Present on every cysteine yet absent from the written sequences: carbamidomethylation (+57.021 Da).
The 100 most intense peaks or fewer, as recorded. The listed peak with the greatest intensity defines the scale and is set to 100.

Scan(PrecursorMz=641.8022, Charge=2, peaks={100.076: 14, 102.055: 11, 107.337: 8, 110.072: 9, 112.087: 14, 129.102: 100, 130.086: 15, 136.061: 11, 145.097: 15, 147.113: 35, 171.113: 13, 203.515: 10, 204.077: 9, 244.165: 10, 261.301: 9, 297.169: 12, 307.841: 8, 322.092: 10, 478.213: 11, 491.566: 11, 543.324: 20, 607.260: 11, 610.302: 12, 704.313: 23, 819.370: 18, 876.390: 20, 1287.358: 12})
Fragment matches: none
Leading candidate: none found

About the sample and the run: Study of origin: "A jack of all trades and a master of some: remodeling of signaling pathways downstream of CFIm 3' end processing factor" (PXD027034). The specimen is from Homo sapiens. The sample: material: cultured cells (cell line). Instrument: Q Exactive HF.